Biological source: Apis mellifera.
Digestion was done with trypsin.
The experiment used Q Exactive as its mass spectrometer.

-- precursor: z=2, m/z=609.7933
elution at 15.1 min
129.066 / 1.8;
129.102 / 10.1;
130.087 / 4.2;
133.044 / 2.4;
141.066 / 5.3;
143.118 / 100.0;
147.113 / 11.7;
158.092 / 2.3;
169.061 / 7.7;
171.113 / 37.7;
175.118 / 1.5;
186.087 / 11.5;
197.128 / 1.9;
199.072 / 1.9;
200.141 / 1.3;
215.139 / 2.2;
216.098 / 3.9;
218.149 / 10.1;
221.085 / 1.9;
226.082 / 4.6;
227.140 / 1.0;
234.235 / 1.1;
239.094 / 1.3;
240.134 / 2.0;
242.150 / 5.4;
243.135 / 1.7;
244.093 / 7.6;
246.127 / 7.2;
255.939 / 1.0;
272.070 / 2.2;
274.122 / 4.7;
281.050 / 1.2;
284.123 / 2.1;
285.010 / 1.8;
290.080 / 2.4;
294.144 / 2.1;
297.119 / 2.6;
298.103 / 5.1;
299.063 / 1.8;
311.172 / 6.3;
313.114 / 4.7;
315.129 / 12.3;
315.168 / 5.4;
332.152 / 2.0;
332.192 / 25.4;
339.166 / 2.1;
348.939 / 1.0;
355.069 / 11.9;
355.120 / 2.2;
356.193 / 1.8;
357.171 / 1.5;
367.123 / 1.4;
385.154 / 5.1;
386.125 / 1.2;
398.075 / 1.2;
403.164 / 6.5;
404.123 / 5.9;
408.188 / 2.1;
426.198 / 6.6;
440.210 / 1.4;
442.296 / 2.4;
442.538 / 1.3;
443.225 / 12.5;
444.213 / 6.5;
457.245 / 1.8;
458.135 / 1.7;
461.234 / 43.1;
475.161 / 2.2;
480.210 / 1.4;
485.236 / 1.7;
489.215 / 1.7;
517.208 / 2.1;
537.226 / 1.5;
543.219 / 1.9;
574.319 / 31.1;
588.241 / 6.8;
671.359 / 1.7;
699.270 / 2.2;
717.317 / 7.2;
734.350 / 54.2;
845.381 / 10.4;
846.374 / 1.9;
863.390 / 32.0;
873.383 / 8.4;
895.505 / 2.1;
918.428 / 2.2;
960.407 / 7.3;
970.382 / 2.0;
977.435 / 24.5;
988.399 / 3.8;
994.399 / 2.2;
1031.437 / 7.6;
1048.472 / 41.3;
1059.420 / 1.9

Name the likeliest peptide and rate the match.
GIANEC[+57.0215]IENAK (high)

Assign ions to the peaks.
129.102 -> y1-H2O | 130.087 -> y1-NH3 | 133.044 -> immonium C(cam) | 143.118 -> a2 | 147.113 -> y1 | 158.092 -> int. AN-CO | 171.113 -> b2 | 186.087 -> int. AN | 200.141 -> y2-H2O | 215.139 -> int. IE-CO | 216.098 -> int. NE-CO | 218.149 -> y2 | 226.082 -> int. NE-H2O | 242.150 -> b3 | 243.135 -> int. IE | 244.093 -> int. NE | 246.127 -> int. C[+57.0215]I-CO | 272.070 -> int. EC[+57.0215]-H2O | 274.122 -> int. C[+57.0215]I | 290.080 -> int. EC[+57.0215] | 297.119 -> int. ANE-H2O | 315.129 -> int. ANE | 315.168 -> y3-NH3 | 332.192 -> y3 | 339.166 -> b4-NH3 | 356.193 -> b4 | 385.154 -> int. EC[+57.0215]I-H2O | 403.164 -> int. EC[+57.0215]I | 404.123 -> int. NEC[+57.0215] | 443.225 -> y4-H2O | 444.213 -> y4-NH3 | 461.234 -> y4 | 475.161 -> int. ANEC[+57.0215] | 485.236 -> b5 | 517.208 -> int. NEC[+57.0215]I | 574.319 -> y5 | 717.317 -> y6-NH3 | 734.350 -> y6 | 845.381 -> y7-H2O | 863.390 -> y7 | 960.407 -> y8-NH3 | 977.435 -> y8 | 1031.437 -> y9-NH3 | 1048.472 -> y9

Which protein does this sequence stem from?
Odorant binding protein 2 precursor (Obp2, A0A8U0WQ64), residues 110 to 120.